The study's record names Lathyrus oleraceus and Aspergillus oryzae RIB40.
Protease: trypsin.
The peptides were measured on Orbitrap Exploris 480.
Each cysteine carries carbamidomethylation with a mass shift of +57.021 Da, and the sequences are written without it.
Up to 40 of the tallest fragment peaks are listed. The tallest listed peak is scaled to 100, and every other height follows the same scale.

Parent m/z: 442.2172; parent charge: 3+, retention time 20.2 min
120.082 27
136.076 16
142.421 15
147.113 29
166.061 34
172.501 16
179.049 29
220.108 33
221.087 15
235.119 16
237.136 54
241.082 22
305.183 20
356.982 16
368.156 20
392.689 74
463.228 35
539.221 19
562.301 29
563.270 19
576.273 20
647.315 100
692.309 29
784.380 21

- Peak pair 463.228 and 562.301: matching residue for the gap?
  Delta = 99.073; match: valine (V) (residue mass 99.068).

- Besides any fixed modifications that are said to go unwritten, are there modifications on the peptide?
  No reportable modification.

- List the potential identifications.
    HPVEVAEEEASK (0.99)

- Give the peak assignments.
  147.113 [y1], 235.119 [b2], 305.183 [y3], 463.228 [b4], 562.301 [b5], 563.270 [y5], 692.309 [y6]

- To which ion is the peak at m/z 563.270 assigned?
  The peak at m/z 563.270 belongs to y5, i.e. the last 5 residues (EEASK), charge 1+.